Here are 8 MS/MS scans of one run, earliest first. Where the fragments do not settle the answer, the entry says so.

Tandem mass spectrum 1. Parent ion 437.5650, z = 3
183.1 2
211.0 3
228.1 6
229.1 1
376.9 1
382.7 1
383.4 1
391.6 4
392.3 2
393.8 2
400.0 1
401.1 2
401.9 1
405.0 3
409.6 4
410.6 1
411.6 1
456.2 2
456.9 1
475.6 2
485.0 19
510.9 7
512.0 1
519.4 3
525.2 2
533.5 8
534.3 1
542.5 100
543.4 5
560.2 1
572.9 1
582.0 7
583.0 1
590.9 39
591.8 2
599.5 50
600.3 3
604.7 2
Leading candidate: LNN(+0.98)GEITQHRK
P(correct): 85%
Precursor mass error: -0.5 ppm
Explained intensity: 63%
Taxon: Homo sapiens
Precursor neutral mass: 1309.673 Da
Order not fixed by the main ion series: G4-K11
Fragment matches:
183.1 2 ?
211.0 3 b(2)-NH3
228.1 6 b(2)
229.1 1 ?
376.9 1 ?
382.7 1 ?
383.4 1 ?
391.6 4 ?
392.3 2 ?
393.8 2 ?
400.0 1 ?
401.1 2 ?
401.9 1 ?
405.0 3 ?
409.6 4 ?
410.6 1 ?
411.6 1 ?
456.2 2 ?
456.9 1 ?
475.6 2 ?
485.0 19 y(8) 2+
510.9 7 ?
512.0 1 ?
519.4 3 ?
525.2 2 ?
533.5 8 y(9)-H2O 2+
534.3 1 ?
542.5 100 y(9) 2+
543.4 5 ?
560.2 1 ?
572.9 1 ?
582.0 7 ?
583.0 1 ?
590.9 39 ?
591.8 2 ?
599.5 50 y(10) 2+
600.3 3 ?
604.7 2 ?

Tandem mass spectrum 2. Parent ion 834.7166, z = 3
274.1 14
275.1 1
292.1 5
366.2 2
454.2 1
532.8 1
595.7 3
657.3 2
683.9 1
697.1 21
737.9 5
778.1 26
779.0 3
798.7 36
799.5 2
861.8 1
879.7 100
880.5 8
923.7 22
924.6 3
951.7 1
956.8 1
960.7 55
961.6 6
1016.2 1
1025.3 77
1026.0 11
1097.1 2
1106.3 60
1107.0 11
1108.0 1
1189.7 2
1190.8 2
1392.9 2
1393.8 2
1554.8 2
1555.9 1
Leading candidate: no reliable match
Precursor neutral mass: 2501.128 Da

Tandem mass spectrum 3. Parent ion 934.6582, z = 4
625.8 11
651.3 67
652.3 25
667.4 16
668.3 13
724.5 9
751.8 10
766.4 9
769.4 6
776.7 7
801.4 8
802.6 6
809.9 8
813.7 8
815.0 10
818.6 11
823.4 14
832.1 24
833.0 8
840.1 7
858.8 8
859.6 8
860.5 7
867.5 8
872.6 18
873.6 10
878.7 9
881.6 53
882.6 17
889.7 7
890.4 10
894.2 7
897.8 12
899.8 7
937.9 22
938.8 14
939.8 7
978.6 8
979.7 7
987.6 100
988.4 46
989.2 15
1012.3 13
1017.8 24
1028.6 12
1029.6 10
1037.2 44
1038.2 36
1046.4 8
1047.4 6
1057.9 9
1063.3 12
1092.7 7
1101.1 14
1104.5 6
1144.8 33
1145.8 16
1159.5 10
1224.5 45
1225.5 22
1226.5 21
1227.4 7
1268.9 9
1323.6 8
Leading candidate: C(+57.02)VC(+57.02)KHPYTGPSC(+57.02)SQVVPVC(+57.02)RPNPC(+57.02)QN(+0.98)GATC(+57.02)SR at M+1
P(correct): 75%
Other contenders: C(+57.02)VC(+57.02)KHPYTGPSC(+57.02)SQ(+0.98)VVPVC(+57.02)RPNPC(+57.02)QN(+0.98)GATC(+57.02)SR [5%]
Taxon: Homo sapiens
Precursor neutral mass: 3734.604 Da (M+1 peak)
Fragment matches (best match):
625.8 11 y(16) 3+
651.3 67 y(6)
652.3 25 y(6) isotope
667.4 16 b(5)-H2O
668.3 13 ?
724.5 9 b(12) 2+
751.8 10 ?
766.4 9 y(7)
769.4 6 ?
776.7 7 ?
801.4 8 ?
802.6 6 ?
809.9 8 ?
813.7 8 ?
815.0 10 ?
818.6 11 ?
823.4 14 ?
832.1 24 b(14) 2+
833.0 8 ?
840.1 7 ?
858.8 8 ?
859.6 8 ?
860.5 7 ?
867.5 8 ?
872.6 18 ?
873.6 10 ?
878.7 9 ?
881.6 53 b(15) 2+
882.6 17 ?
889.7 7 ?
890.4 10 ?
894.2 7 y(8)
897.8 12 ?
899.8 7 ?
937.9 22 y(16) 2+
938.8 14 ?
939.8 7 ?
978.6 8 ?
979.7 7 ?
987.6 100 y(17) 2+
988.4 46 ?
989.2 15 ?
1012.3 13 ?
1017.8 24 y(27) 3+
1028.6 12 ?
1029.6 10 ?
1037.2 44 y(18) 2+
1038.2 36 ?
1046.4 8 b(8)
1047.4 6 b(8) isotope
1057.9 9 ?
1063.3 12 y(28) 3+
1092.7 7 ?
1101.1 14 y(19) 2+
1104.5 6 ?
1144.8 33 y(20) 2+
1145.8 16 ?
1159.5 10 y(30) 3+
1224.5 45 y(21) 2+
1225.5 22 ?
1226.5 21 ?
1227.4 7 ?
1268.9 9 ?
1323.6 8 ?

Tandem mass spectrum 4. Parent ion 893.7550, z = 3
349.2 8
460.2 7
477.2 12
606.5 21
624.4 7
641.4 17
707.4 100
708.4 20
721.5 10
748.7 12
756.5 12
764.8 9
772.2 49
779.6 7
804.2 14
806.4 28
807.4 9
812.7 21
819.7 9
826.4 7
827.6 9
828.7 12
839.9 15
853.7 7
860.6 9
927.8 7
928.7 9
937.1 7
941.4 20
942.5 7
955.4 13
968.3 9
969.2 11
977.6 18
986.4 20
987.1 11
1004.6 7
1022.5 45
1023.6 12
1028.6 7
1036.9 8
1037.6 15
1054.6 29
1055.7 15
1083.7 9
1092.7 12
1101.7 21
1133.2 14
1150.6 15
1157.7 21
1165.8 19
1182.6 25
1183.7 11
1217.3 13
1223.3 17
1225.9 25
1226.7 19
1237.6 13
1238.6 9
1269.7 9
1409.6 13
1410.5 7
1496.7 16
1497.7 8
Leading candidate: VQWKVDN(+0.98)ALQSGNSQESVTEQDSK at M+1
P(correct): 80%
Precursor neutral mass: 2678.243 Da (M+1 peak)
Fragment matches:
349.2 8 y(3)
460.2 7 y(4)-NH3
477.2 12 y(4)
606.5 21 y(5)
624.4 7 b(5)-NH3
641.4 17 b(5)
707.4 100 y(6)
708.4 20 y(6) isotope
721.5 10 b(13) 2+
748.7 12 y(14) 2+
756.5 12 b(6)
764.8 9 b(14) 2+
772.2 49 ?
779.6 7 ?
804.2 14 ?
806.4 28 y(7)
807.4 9 y(7) isotope
812.7 21 y(15) 2+
819.7 9 ?
826.4 7 ?
827.6 9 ?
828.7 12 ?
839.9 15 ?
853.7 7 ?
860.6 9 ?
927.8 7 b(17)-H2O 2+
928.7 9 ?
937.1 7 b(17) 2+
941.4 20 ?
942.5 7 b(8)
955.4 13 ?
968.3 9 ?
969.2 11 ?
977.6 18 b(18)-H2O 2+
986.4 20 ?
987.1 11 ?
1004.6 7 y(9)-H2O
1022.5 45 y(9)
1023.6 12 y(9) isotope
1028.6 7 ?
1036.9 8 ?
1037.6 15 ?
1054.6 29 ?
1055.7 15 ?
1083.7 9 ?
1092.7 12 b(20)-H2O 2+
1101.7 21 b(20) 2+
1133.2 14 y(21) 2+
1150.6 15 y(10)
1157.7 21 ?
1165.8 19 b(21) 2+
1182.6 25 ?
1183.7 11 ?
1217.3 13 ?
1223.3 17 b(22) 2+
1225.9 25 ?
1226.7 19 ?
1237.6 13 y(11)
1238.6 9 y(11) isotope
1269.7 9 ?
1409.6 13 ?
1410.5 7 ?
1496.7 16 ?
1497.7 8 ?

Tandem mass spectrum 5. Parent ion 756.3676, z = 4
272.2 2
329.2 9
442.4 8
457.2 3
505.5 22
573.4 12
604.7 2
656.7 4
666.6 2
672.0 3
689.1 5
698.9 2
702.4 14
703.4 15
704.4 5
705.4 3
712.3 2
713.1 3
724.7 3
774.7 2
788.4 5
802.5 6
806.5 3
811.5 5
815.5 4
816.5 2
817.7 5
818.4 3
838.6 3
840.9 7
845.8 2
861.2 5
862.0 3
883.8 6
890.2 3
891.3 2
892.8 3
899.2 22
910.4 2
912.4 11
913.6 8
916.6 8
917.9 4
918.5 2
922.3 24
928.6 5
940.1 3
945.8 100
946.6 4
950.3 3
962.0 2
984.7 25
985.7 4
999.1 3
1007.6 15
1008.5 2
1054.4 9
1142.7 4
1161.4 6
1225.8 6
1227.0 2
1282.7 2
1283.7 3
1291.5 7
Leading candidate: GMADQDGLKPTIDKPSEDS(+27.99)PPLEMLGPR
P(correct): 65%
Other contenders: GMADQDGLKPTIDKPS(+27.99)EDSPPLEMLGPR [20%]
Taxon: Homo sapiens
Precursor neutral mass: 3021.441 Da
Fragment matches (best match):
272.2 2 y(2)
329.2 9 y(3)
442.4 8 y(4)
457.2 3 ?
505.5 22 y(9) 2+
573.4 12 y(5)
604.7 2 ?
656.7 4 ?
666.6 2 ?
672.0 3 ?
689.1 5 ?
698.9 2 ?
702.4 14 y(6)
703.4 15 y(19) 3+
704.4 5 ?
705.4 3 ?
712.3 2 ?
713.1 3 ?
724.7 3 ?
774.7 2 ?
788.4 5 b(8)
802.5 6 ?
806.5 3 ?
811.5 5 ?
815.5 4 y(7)
816.5 2 y(7) isotope
817.7 5 ?
818.4 3 ?
838.6 3 ?
840.9 7 ?
845.8 2 ?
861.2 5 ?
862.0 3 ?
883.8 6 ?
890.2 3 ?
891.3 2 ?
892.8 3 ?
899.2 22 ?
910.4 2 ?
912.4 11 y(8)
913.6 8 y(8) isotope
916.6 8 b(9)
917.9 4 ?
918.5 2 ?
922.3 24 ?
928.6 5 ?
940.1 3 ?
945.8 100 y(26) 3+
946.6 4 ?
950.3 3 ?
962.0 2 ?
984.7 25 ?
985.7 4 ?
999.1 3 ?
1007.6 15 b(19) 2+
1008.5 2 ?
1054.4 9 y(19) 2+
1142.7 4 ?
1161.4 6 ?
1225.8 6 b(23) 2+
1227.0 2 ?
1282.7 2 ?
1283.7 3 ?
1291.5 7 ?

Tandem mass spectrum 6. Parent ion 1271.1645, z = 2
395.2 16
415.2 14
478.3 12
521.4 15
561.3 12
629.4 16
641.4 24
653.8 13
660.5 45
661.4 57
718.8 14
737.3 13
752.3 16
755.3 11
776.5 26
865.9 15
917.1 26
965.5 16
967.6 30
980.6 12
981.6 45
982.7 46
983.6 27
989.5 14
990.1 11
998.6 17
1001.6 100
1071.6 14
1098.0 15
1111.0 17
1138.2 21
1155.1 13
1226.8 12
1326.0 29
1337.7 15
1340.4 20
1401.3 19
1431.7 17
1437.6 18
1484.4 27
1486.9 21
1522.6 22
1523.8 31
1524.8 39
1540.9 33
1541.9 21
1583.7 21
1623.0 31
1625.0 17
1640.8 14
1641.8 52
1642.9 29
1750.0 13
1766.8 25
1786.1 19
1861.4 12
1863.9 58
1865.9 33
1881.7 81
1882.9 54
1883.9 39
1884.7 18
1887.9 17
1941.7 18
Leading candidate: EAVMDINKPGPLFKPEN(+0.98)GLLETK
P(correct): 85%
Precursor mass error: -2.0 ppm
Explained intensity: 35%
Taxon: Homo sapiens
Precursor neutral mass: 2540.314 Da
Order not fixed by the main ion series: E1-K8, P9-G10, P11-K14, P15-E16, G18-K23
Fragment matches:
395.2 16 ?
415.2 14 ?
478.3 12 ?
521.4 15 ?
561.3 12 ?
629.4 16 ?
641.4 24 b(6)-H2O
653.8 13 ?
660.5 45 y(6)
661.4 57 ?
718.8 14 ?
737.3 13 ?
752.3 16 ?
755.3 11 b(7)-H2O
776.5 26 ?
865.9 15 ?
917.1 26 ?
965.5 16 ?
967.6 30 ?
980.6 12 b(9)-H2O
981.6 45 b(9)-NH3
982.7 46 ?
983.6 27 ?
989.5 14 ?
990.1 11 ?
998.6 17 b(9) or y(18) 2+
1001.6 100 y(9)
1071.6 14 ?
1098.0 15 ?
1111.0 17 ?
1138.2 21 ?
1155.1 13 ?
1226.8 12 ?
1326.0 29 ?
1337.7 15 ?
1340.4 20 ?
1401.3 19 ?
1431.7 17 ?
1437.6 18 ?
1484.4 27 ?
1486.9 21 y(13)
1522.6 22 b(14)-H2O
1523.8 31 b(14)-NH3
1524.8 39 ?
1540.9 33 b(14)
1541.9 21 b(14) isotope
1583.7 21 ?
1623.0 31 ?
1625.0 17 ?
1640.8 14 y(15)
1641.8 52 ?
1642.9 29 ?
1750.0 13 b(16)-NH3
1766.8 25 b(16)
1786.1 19 ?
1861.4 12 ?
1863.9 58 b(17)-H2O
1865.9 33 ?
1881.7 81 b(17)
1882.9 54 ?
1883.9 39 ?
1884.7 18 ?
1887.9 17 ?
1941.7 18 ?

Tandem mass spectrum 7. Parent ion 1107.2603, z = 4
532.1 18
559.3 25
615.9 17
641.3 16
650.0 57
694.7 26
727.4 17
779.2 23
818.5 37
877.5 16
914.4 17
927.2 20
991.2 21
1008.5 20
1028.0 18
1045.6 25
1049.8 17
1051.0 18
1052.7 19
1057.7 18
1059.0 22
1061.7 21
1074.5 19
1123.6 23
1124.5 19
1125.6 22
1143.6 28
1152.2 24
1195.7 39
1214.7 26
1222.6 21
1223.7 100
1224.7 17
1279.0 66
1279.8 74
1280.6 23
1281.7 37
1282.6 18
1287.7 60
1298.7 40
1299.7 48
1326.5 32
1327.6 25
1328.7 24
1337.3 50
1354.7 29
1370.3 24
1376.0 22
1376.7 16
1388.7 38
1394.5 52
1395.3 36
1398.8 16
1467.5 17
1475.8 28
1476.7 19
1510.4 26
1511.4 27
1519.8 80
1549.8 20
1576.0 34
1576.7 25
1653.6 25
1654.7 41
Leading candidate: YHM(+15.99)KADSVVDLLSYN(+0.98)VQGSGETTYDHKNTFTLSC(+57.02)DGSLR
P(correct): 50%
Other contenders: YHM(+15.99)KADSVVDLLSYNVQGSGETTYDHKN(+0.98)TFTLSC(+57.02)DGSLR [20%]
Precursor neutral mass: 4425.012 Da
Fragment matches (best match):
532.1 18 ?
559.3 25 ?
615.9 17 ?
641.3 16 ?
650.0 57 ?
694.7 26 ?
727.4 17 ?
779.2 23 ?
818.5 37 y(14) 2+
877.5 16 b(15) 2+
914.4 17 ?
927.2 20 b(16) 2+
991.2 21 b(17) 2+
1008.5 20 y(9)
1028.0 18 ?
1045.6 25 ?
1049.8 17 ?
1051.0 18 ?
1052.7 19 ?
1057.7 18 b(28) 3+
1059.0 22 ?
1061.7 21 ?
1074.5 19 ?
1123.6 23 ?
1124.5 19 ?
1125.6 22 ?
1143.6 28 ?
1152.2 24 ?
1195.7 39 ?
1214.7 26 y(22)-H2O 2+
1222.6 21 y(33) 3+
1223.7 100 y(22) 2+
1224.7 17 ?
1279.0 66 ?
1279.8 74 ?
1280.6 23 ?
1281.7 37 ?
1282.6 18 ?
1287.7 60 y(23) 2+
1298.7 40 ?
1299.7 48 ?
1326.5 32 ?
1327.6 25 ?
1328.7 24 ?
1337.3 50 y(24) 2+
1354.7 29 ?
1370.3 24 ?
1376.0 22 ?
1376.7 16 ?
1388.7 38 b(12)
1394.5 52 y(25) 2+
1395.3 36 ?
1398.8 16 ?
1467.5 17 ?
1475.8 28 b(13)
1476.7 19 b(13) isotope
1510.4 26 ?
1511.4 27 ?
1519.8 80 y(27) 2+
1549.8 20 ?
1576.0 34 y(28) 2+
1576.7 25 ?
1653.6 25 ?
1654.7 41 ?

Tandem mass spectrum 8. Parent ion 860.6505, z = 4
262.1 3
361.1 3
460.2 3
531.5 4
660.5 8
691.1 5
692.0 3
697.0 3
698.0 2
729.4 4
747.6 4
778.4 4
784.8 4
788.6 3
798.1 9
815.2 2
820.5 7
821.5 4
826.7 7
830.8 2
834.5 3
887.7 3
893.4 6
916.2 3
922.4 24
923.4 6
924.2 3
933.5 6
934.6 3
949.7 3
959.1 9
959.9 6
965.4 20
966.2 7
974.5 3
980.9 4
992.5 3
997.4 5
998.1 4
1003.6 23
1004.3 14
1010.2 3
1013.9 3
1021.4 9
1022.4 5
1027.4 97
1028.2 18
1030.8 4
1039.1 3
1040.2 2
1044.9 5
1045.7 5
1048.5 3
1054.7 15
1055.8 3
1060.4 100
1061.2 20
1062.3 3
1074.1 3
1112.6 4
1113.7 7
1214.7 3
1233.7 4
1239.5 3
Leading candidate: TC(+57.02)VADESAENC(+57.02)DKS(+27.99)LHTLFGDKLC(+57.02)TVATLR
P(correct): 55%
Other contenders: TC(+57.02)VADES(+27.99)AENC(+57.02)DKSLHTLFGDKLC(+57.02)TVATLR [20%]; TC(+57.02)VADESAENC(+57.02)DK(+27.99)SLHTLFGDKLC(+57.02)TVATLR [5%]; TC(+57.02)VADESAENC(+57.02)DKSLHT(+27.99)LFGDKLC(+57.02)TVATLR [5%]
Taxon: Homo sapiens
Precursor neutral mass: 3438.573 Da
Fragment matches (best match):
262.1 3 b(2)
361.1 3 b(3)
460.2 3 y(4)
531.5 4 ?
660.5 8 y(6)
691.1 5 ?
692.0 3 ?
697.0 3 ?
698.0 2 ?
729.4 4 ?
747.6 4 ?
778.4 4 ?
784.8 4 ?
788.6 3 ?
798.1 9 y(14) 2+
815.2 2 ?
820.5 7 y(7)
821.5 4 y(7) isotope
826.7 7 ?
830.8 2 ?
834.5 3 b(8)
887.7 3 ?
893.4 6 ?
916.2 3 ?
922.4 24 y(24) 3+
923.4 6 ?
924.2 3 ?
933.5 6 y(8)
934.6 3 y(8) isotope
949.7 3 ?
959.1 9 ?
959.9 6 ?
965.4 20 ?
966.2 7 ?
974.5 3 ?
980.9 4 ?
992.5 3 ?
997.4 5 ?
998.1 4 ?
1003.6 23 y(26) 3+
1004.3 14 ?
1010.2 3 ?
1013.9 3 ?
1021.4 9 b(18)-H2O 2+ or y(27)-H2O 3+
1022.4 5 ?
1027.4 97 y(27) 3+
1028.2 18 ?
1030.8 4 ?
1039.1 3 ?
1040.2 2 ?
1044.9 5 ?
1045.7 5 ?
1048.5 3 ?
1054.7 15 ?
1055.8 3 ?
1060.4 100 y(28) 3+ or b(10)-NH3
1061.2 20 ?
1062.3 3 ?
1074.1 3 ?
1112.6 4 ?
1113.7 7 ?
1214.7 3 ?
1233.7 4 y(11)
1239.5 3 ?

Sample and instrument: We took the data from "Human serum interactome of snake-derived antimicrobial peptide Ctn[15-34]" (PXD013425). Organism of origin: Homo sapiens. Protein digestion was performed with trypsin. Instrument: LTQ Orbitrap Velos; fragmentation: CID. Low-resolution MS/MS; allow 0.5 m/z on fragment masses.